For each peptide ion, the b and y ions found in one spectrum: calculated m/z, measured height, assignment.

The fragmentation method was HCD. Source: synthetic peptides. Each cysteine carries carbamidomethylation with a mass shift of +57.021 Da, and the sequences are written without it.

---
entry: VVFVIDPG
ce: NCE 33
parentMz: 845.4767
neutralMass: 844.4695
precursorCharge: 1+
peaks:
- moz: 173.0921
  rel: 1899
  ion: "y_2"
- moz: 199.1441
  rel: 4099
  ion: "b_2"
- moz: 288.1190
  rel: 900
  ion: "y_3"
- moz: 346.2125
  rel: 10000
  ion: "b_3"
- moz: 445.2809
  rel: 2800
  ion: "b_4"
- moz: 558.3650
  rel: 200
  ion: "b_5"
- moz: 673.3920
  rel: 200
  ion: "b_6"

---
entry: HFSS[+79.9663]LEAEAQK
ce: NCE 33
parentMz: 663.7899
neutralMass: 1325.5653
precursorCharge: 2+
peaks:
- moz: 147.1128
  rel: 3899
  ion: "y_1"
- moz: 275.1714
  rel: 1700
  ion: "y_2"
- moz: 285.1346
  rel: 10000
  ion: "b_2"
- moz: 346.2085
  rel: 3000
  ion: "y_3"
- moz: 372.1666
  rel: 800
  ion: "b_3"
- moz: 475.2511
  rel: 900
  ion: "y_4"
- moz: 546.2882
  rel: 1500
  ion: "y_5"
- moz: 781.2916
  rel: 1300
  ion: "b_6"
- moz: 852.3287
  rel: 1200
  ion: "b_7"
- moz: 955.4132
  rel: 800
  ion: "y_8"

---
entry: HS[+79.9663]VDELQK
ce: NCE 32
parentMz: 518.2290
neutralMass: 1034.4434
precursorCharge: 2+
peaks:
- moz: 147.1128
  rel: 5898
  ion: "y_1"
- moz: 259.1526
  rel: 300
  ion: "y_4 2+"
- moz: 275.1714
  rel: 2900
  ion: "y_2"
- moz: 305.0645
  rel: 2400
  ion: "b_2"
- moz: 381.1469
  rel: 300
  ion: "b_6 2+"
- moz: 388.2554
  rel: 2500
  ion: "y_3"
- moz: 404.1330
  rel: 400
  ion: "b_3"
- moz: 517.2980
  rel: 2200
  ion: "y_4"
- moz: 519.1599
  rel: 3201
  ion: "b_4"
- moz: 632.3250
  rel: 1300
  ion: "y_5"
- moz: 648.2025
  rel: 10000
  ion: "b_5"
- moz: 731.3934
  rel: 2300
  ion: "y_6"
- moz: 761.2866
  rel: 6001
  ion: "b_6"
- moz: 889.3452
  rel: 2000
  ion: "b_7"
- moz: 898.3918
  rel: 2300
  ion: "y_7"

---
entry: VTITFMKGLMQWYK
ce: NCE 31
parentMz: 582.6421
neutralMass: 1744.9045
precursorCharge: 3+
peaks:
- moz: 147.1128
  rel: 2100
  ion: "y_1"
- moz: 201.1234
  rel: 6699
  ion: "b_2"
- moz: 310.1761
  rel: 2900
  ion: "y_2"
- moz: 314.2074
  rel: 200
  ion: "b_3"
- moz: 415.2551
  rel: 200
  ion: "b_4"
- moz: 496.2554
  rel: 1899
  ion: "y_3"
- moz: 527.2811
  rel: 2000
  ion: "y_8 2+"
- moz: 592.8014
  rel: 1700
  ion: "y_9 2+"
- moz: 624.3140
  rel: 1100
  ion: "y_4"
- moz: 666.3356
  rel: 3799
  ion: "y_10 2+"
- moz: 716.8594
  rel: 10000
  ion: "y_11 2+"
- moz: 755.3545
  rel: 1700
  ion: "y_5"
- moz: 773.4014
  rel: 8398
  ion: "y_12 2+"
- moz: 800.4067
  rel: 100
  ion: "b_13 2+"
- moz: 823.9253
  rel: 6602
  ion: "y_13 2+"
- moz: 868.4386
  rel: 700
  ion: "y_6"
- moz: 925.4600
  rel: 6299
  ion: "y_7"
- moz: 1053.5551
  rel: 3101
  ion: "y_8"
- moz: 1184.5955
  rel: 1700
  ion: "y_9"
- moz: 1331.6639
  rel: 900
  ion: "y_10"
- moz: 1432.7115
  rel: 500
  ion: "y_11"

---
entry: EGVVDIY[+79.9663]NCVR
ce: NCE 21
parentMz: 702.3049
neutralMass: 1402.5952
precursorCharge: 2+
peaks:
- moz: 175.1190
  rel: 2000
  ion: "y_1"
- moz: 187.0713
  rel: 800
  ion: "b_2"
- moz: 286.1397
  rel: 4199
  ion: "b_3"
- moz: 385.2082
  rel: 2000
  ion: "b_4"
- moz: 434.2180
  rel: 300
  ion: "y_3"
- moz: 500.2351
  rel: 1100
  ion: "b_5"
- moz: 510.2044
  rel: 700
  ion: "y_7 2+"
- moz: 548.2609
  rel: 1200
  ion: "y_4"
- moz: 559.7386
  rel: 3101
  ion: "y_8 2+"
- moz: 609.2728
  rel: 900
  ion: "y_9 2+"
- moz: 613.3192
  rel: 1000
  ion: "b_6"
- moz: 791.2906
  rel: 6899
  ion: "y_5"
- moz: 904.3747
  rel: 3000
  ion: "y_6"
- moz: 1019.4016
  rel: 10000
  ion: "y_7"
- moz: 1118.4700
  rel: 2700
  ion: "y_8"
- moz: 1229.4908
  rel: 300
  ion: "b_10"

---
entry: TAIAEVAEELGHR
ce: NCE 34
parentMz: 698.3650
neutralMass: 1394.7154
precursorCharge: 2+
peaks:
- moz: 173.0921
  rel: 10000
  ion: "b_2"
- moz: 175.1190
  rel: 3301
  ion: "y_1"
- moz: 286.1761
  rel: 6201
  ion: "b_3"
- moz: 312.1779
  rel: 800
  ion: "y_2"
- moz: 357.2133
  rel: 2000
  ion: "b_4"
- moz: 369.1993
  rel: 2500
  ion: "y_3"
- moz: 406.2065
  rel: 300
  ion: "y_7 2+"
- moz: 455.7407
  rel: 300
  ion: "y_8 2+"
- moz: 482.2834
  rel: 2200
  ion: "y_4"
- moz: 486.2558
  rel: 1300
  ion: "b_5"
- moz: 520.2620
  rel: 200
  ion: "y_9 2+"
- moz: 555.7805
  rel: 300
  ion: "y_10 2+"
- moz: 585.3243
  rel: 300
  ion: "b_6"
- moz: 611.3260
  rel: 1700
  ion: "y_5"
- moz: 612.3226
  rel: 1700
  ion: "y_11 2+"
- moz: 740.3686
  rel: 2200
  ion: "y_6"
- moz: 811.4057
  rel: 5400
  ion: "y_7"
- moz: 910.4741
  rel: 2800
  ion: "y_8"
- moz: 1039.5167
  rel: 1700
  ion: "y_9"
- moz: 1110.5538
  rel: 2200
  ion: "y_10"
- moz: 1223.6378
  rel: 200
  ion: "y_11"

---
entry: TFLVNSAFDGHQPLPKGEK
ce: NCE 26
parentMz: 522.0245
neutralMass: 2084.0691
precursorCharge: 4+
peaks:
- moz: 249.1234
  rel: 4199
  ion: "b_2"
- moz: 333.1768
  rel: 300
  ion: "y_3"
- moz: 362.2074
  rel: 1200
  ion: "b_3"
- moz: 451.5701
  rel: 500
  ion: "y_12 3+"
- moz: 461.2758
  rel: 300
  ion: "b_4"
- moz: 475.2491
  rel: 300
  ion: "y_13 3+"
- moz: 504.2598
  rel: 500
  ion: "y_14 3+"
- moz: 542.2755
  rel: 900
  ion: "y_15 3+"
- moz: 545.8038
  rel: 800
  ion: "y_10 2+"
- moz: 558.3246
  rel: 1300
  ion: "y_5"
- moz: 575.2969
  rel: 1200
  ion: "y_16 3+"
- moz: 603.3173
  rel: 1500
  ion: "y_11 2+"
- moz: 612.9916
  rel: 1801
  ion: "y_17 3+"
- moz: 662.3508
  rel: 500
  ion: "b_6"
- moz: 676.8515
  rel: 4299
  ion: "y_12 2+"
- moz: 712.3701
  rel: 2200
  ion: "y_13 2+"
- moz: 755.8860
  rel: 3701
  ion: "y_14 2+"
- moz: 768.4614
  rel: 1600
  ion: "y_7"
- moz: 812.9095
  rel: 10000
  ion: "y_15 2+"
- moz: 862.4418
  rel: 1500
  ion: "y_16 2+"
- moz: 1090.6003
  rel: 200
  ion: "y_10"

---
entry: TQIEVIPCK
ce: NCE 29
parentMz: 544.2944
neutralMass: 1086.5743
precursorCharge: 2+
peaks:
- moz: 147.1128
  rel: 300
  ion: "y_1"
- moz: 230.1135
  rel: 7202
  ion: "b_2"
- moz: 307.1435
  rel: 500
  ion: "y_2"
- moz: 343.1976
  rel: 800
  ion: "b_3"
- moz: 404.1962
  rel: 10000
  ion: "y_3"
- moz: 472.2402
  rel: 500
  ion: "b_4"
- moz: 517.2803
  rel: 1300
  ion: "y_4"
- moz: 571.3086
  rel: 400
  ion: "b_5"
- moz: 616.3487
  rel: 1100
  ion: "y_5"
- moz: 745.3913
  rel: 2700
  ion: "y_6"
- moz: 858.4753
  rel: 4900
  ion: "y_7"

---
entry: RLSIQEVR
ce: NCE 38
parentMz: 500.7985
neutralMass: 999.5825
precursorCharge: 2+
peaks:
- moz: 175.1190
  rel: 10000
  ion: "y_1"
- moz: 274.1874
  rel: 6602
  ion: "y_2"
- moz: 357.2245
  rel: 400
  ion: "b_3"
- moz: 470.3085
  rel: 1200
  ion: "b_4"
- moz: 531.2885
  rel: 600
  ion: "y_4"
- moz: 598.3671
  rel: 1500
  ion: "b_5"
- moz: 644.3726
  rel: 600
  ion: "y_5"
- moz: 727.4097
  rel: 5898
  ion: "b_6"
- moz: 731.4046
  rel: 3000
  ion: "y_6"
- moz: 826.4781
  rel: 900
  ion: "b_7"
- moz: 844.4887
  rel: 2800
  ion: "y_7"

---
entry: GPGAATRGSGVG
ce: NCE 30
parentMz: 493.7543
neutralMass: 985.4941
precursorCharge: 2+
peaks:
- moz: 155.0815
  rel: 3301
  ion: "b_2"
- moz: 175.1077
  rel: 600
  ion: "y_2"
- moz: 212.1030
  rel: 2900
  ion: "b_3"
- moz: 232.1292
  rel: 200
  ion: "y_3"
- moz: 283.1401
  rel: 2300
  ion: "b_4"
- moz: 354.1772
  rel: 800
  ion: "b_5"
- moz: 378.1934
  rel: 700
  ion: "b_9 2+"
- moz: 406.7041
  rel: 800
  ion: "b_10 2+"
- moz: 456.2383
  rel: 1300
  ion: "b_11 2+"
- moz: 465.2436
  rel: 3899
  ion: "y_11 2+"
- moz: 532.2838
  rel: 600
  ion: "y_6"
- moz: 611.3260
  rel: 500
  ion: "b_7"
- moz: 633.3315
  rel: 3501
  ion: "y_7"
- moz: 668.3475
  rel: 300
  ion: "b_8"
- moz: 704.3686
  rel: 8198
  ion: "y_8"
- moz: 755.3795
  rel: 900
  ion: "b_9"
- moz: 775.4057
  rel: 2500
  ion: "y_9"
- moz: 812.4009
  rel: 2400
  ion: "b_10"
- moz: 832.4272
  rel: 10000
  ion: "y_10"

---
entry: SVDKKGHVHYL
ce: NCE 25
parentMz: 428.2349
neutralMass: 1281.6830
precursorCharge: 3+
peaks:
- moz: 132.1019
  rel: 700
  ion: "y_1"
- moz: 187.1077
  rel: 1500
  ion: "b_2"
- moz: 295.1652
  rel: 1400
  ion: "y_2"
- moz: 302.1347
  rel: 400
  ion: "b_3"
- moz: 363.1901
  rel: 300
  ion: "y_6 2+"
- moz: 376.7061
  rel: 200
  ion: "b_7 2+"
- moz: 426.2403
  rel: 200
  ion: "b_8 2+"
- moz: 427.2376
  rel: 300
  ion: "y_7 2+"
- moz: 432.2242
  rel: 500
  ion: "y_3"
- moz: 491.2851
  rel: 1801
  ion: "y_8 2+"
- moz: 494.7698
  rel: 4500
  ion: "b_9 2+"
- moz: 531.2925
  rel: 300
  ion: "y_4"
- moz: 548.7985
  rel: 10000
  ion: "y_9 2+"
- moz: 558.3246
  rel: 200
  ion: "b_5"
- moz: 576.3015
  rel: 2900
  ion: "b_10 2+"
- moz: 598.3328
  rel: 900
  ion: "y_10 2+"
- moz: 725.3729
  rel: 400
  ion: "y_6"
- moz: 853.4679
  rel: 500
  ion: "y_7"

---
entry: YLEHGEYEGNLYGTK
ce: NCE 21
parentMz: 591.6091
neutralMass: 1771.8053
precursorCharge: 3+
peaks:
- moz: 147.1128
  rel: 450
  ion: "y_1"
- moz: 248.1605
  rel: 337
  ion: "y_2"
- moz: 277.1547
  rel: 1686
  ion: "b_2"
- moz: 291.1683
  rel: 450
  ion: "y_5 2+"
- moz: 305.1819
  rel: 2922
  ion: "y_3"
- moz: 348.1898
  rel: 674
  ion: "y_6 2+"
- moz: 365.1638
  rel: 1011
  ion: "b_6 2+"
- moz: 376.7005
  rel: 1573
  ion: "y_7 2+"
- moz: 406.1973
  rel: 112
  ion: "b_3"
- moz: 441.2218
  rel: 787
  ion: "y_8 2+"
- moz: 446.6954
  rel: 2135
  ion: "b_7 2+"
- moz: 468.2453
  rel: 5845
  ion: "y_4"
- moz: 511.2167
  rel: 7866
  ion: "b_8 2+"
- moz: 522.7535
  rel: 1573
  ion: "y_9 2+"
- moz: 539.7274
  rel: 2135
  ion: "b_9 2+"
- moz: 543.2562
  rel: 337
  ion: "b_4"
- moz: 581.3293
  rel: 3035
  ion: "y_5"
- moz: 596.7489
  rel: 3035
  ion: "b_10 2+"
- moz: 600.2776
  rel: 225
  ion: "b_5"
- moz: 653.2910
  rel: 1910
  ion: "b_11 2+"
- moz: 684.3149
  rel: 450
  ion: "y_12 2+"
- moz: 695.3723
  rel: 2360
  ion: "y_6"
- moz: 729.3203
  rel: 3035
  ion: "b_6"
- moz: 734.8226
  rel: 337
  ion: "b_12 2+"
- moz: 748.8362
  rel: 4382
  ion: "y_13 2+"
- moz: 752.3937
  rel: 10000
  ion: "y_7"
- moz: 763.3333
  rel: 112
  ion: "b_13 2+"
- moz: 805.3783
  rel: 2135
  ion: "y_14 2+"
- moz: 813.8572
  rel: 225
  ion: "b_14 2+"
- moz: 881.4363
  rel: 2135
  ion: "y_8"
- moz: 892.3835
  rel: 2585
  ion: "b_7"
- moz: 1021.4261
  rel: 1236
  ion: "b_8"
- moz: 1044.4996
  rel: 450
  ion: "y_9"
- moz: 1078.4476
  rel: 674
  ion: "b_9"
- moz: 1192.4906
  rel: 1011
  ion: "b_10"
- moz: 1305.5746
  rel: 225
  ion: "b_11"

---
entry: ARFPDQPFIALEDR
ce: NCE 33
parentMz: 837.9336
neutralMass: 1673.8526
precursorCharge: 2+
peaks:
- moz: 175.1190
  rel: 5400
  ion: "y_1"
- moz: 228.1455
  rel: 1899
  ion: "b_2"
- moz: 290.1459
  rel: 3401
  ion: "y_2"
- moz: 375.2139
  rel: 1000
  ion: "b_3"
- moz: 406.7061
  rel: 300
  ion: "b_7 2+"
- moz: 419.1885
  rel: 400
  ion: "y_3"
- moz: 480.2403
  rel: 500
  ion: "b_8 2+"
- moz: 532.2725
  rel: 400
  ion: "y_4"
- moz: 536.7823
  rel: 400
  ion: "b_9 2+"
- moz: 572.3009
  rel: 400
  ion: "b_10 2+"
- moz: 587.2936
  rel: 10000
  ion: "b_5"
- moz: 603.3097
  rel: 1100
  ion: "y_5"
- moz: 650.8303
  rel: 600
  ion: "y_11 2+"
- moz: 715.3522
  rel: 1400
  ion: "b_6"
- moz: 724.3644
  rel: 600
  ion: "y_12 2+"
- moz: 802.4150
  rel: 200
  ion: "y_13 2+"
- moz: 863.4622
  rel: 400
  ion: "y_7"
- moz: 959.4734
  rel: 700
  ion: "b_8"
- moz: 960.5149
  rel: 3201
  ion: "y_8"
- moz: 1072.5575
  rel: 1300
  ion: "b_9"
- moz: 1088.5735
  rel: 5200
  ion: "y_9"
- moz: 1143.5946
  rel: 800
  ion: "b_10"
- moz: 1203.6005
  rel: 500
  ion: "y_10"
- moz: 1256.6786
  rel: 400
  ion: "b_11"
- moz: 1300.6532
  rel: 2100
  ion: "y_11"
- moz: 1385.7212
  rel: 1200
  ion: "b_12"
- moz: 1447.7216
  rel: 1100
  ion: "y_12"
- moz: 1500.7482
  rel: 2000
  ion: "b_13"

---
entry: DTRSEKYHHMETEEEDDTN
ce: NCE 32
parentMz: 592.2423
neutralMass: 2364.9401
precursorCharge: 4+
peaks:
- moz: 133.0608
  rel: 10000
  ion: "y_1"
- moz: 217.0819
  rel: 1801
  ion: "b_2"
- moz: 234.1084
  rel: 1600
  ion: "y_2"
- moz: 373.1830
  rel: 200
  ion: "b_3"
- moz: 440.7116
  rel: 300
  ion: "b_7 2+"
- moz: 472.2104
  rel: 1300
  ion: "b_11 3+"
- moz: 505.8930
  rel: 1000
  ion: "b_12 3+"
- moz: 509.2411
  rel: 700
  ion: "b_8 2+"
- moz: 548.9072
  rel: 1700
  ion: "b_13 3+"
- moz: 577.7705
  rel: 1400
  ion: "b_9 2+"
- moz: 589.2576
  rel: 500
  ion: "b_5"
- moz: 591.9214
  rel: 2000
  ion: "b_14 3+"
- moz: 634.9356
  rel: 1400
  ion: "b_15 3+"
- moz: 643.2908
  rel: 1200
  ion: "b_10 2+"
- moz: 673.2780
  rel: 2100
  ion: "b_16 3+"
- moz: 707.8121
  rel: 2500
  ion: "b_11 2+"
- moz: 711.6202
  rel: 1300
  ion: "b_17 3+"
- moz: 717.3526
  rel: 400
  ion: "b_6"
- moz: 745.3028
  rel: 700
  ion: "b_18 3+"
- moz: 758.3359
  rel: 1500
  ion: "b_12 2+"
- moz: 822.8572
  rel: 4199
  ion: "b_13 2+"
- moz: 880.4159
  rel: 200
  ion: "b_7"
- moz: 887.3785
  rel: 3899
  ion: "b_14 2+"
- moz: 951.8998
  rel: 1899
  ion: "b_15 2+"
- moz: 1009.4133
  rel: 1200
  ion: "b_16 2+"
- moz: 1017.4749
  rel: 300
  ion: "b_8"
- moz: 1066.9268
  rel: 1500
  ion: "b_17 2+"
- moz: 1154.5337
  rel: 200
  ion: "b_9"